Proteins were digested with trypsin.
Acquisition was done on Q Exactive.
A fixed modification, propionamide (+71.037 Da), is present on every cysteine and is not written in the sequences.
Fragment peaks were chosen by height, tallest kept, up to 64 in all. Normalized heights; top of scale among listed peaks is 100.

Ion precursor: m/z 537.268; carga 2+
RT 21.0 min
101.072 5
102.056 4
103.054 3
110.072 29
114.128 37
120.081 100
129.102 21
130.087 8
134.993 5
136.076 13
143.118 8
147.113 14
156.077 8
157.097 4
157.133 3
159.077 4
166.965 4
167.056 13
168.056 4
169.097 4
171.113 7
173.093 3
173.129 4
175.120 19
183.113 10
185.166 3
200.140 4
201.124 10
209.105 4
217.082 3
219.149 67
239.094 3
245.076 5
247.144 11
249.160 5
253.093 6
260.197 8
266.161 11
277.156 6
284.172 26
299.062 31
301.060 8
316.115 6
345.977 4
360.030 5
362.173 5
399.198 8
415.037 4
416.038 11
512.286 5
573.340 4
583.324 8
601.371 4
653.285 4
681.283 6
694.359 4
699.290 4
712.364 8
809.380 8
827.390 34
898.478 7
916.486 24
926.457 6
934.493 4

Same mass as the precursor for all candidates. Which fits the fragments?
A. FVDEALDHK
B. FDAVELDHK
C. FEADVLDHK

Choice A, FVDEALDHK. How many b and y ions does each candidate match? 10 for A, 5 for B and 5 for C.

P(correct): 99%
Peaks accounted for:
- immonium E, 102.056
- immonium H, 110.072
- immonium F, 120.081
- y1-18, 129.102
- y1-17, 130.087
- y1, 147.113
- internal DE-28, 217.082
- a2, 219.149
- internal DE, 245.076
- b2, 247.144
- internal DH, 253.093
- y2-18, 266.161
- y2, 284.172
- internal DEA, 316.115
- b3, 362.173
- y3, 399.198
- y4, 512.286
- y5, 583.324
- y6-18, 694.359
- y6, 712.364
- y7-18, 809.380
- y7, 827.390
- y8, 926.457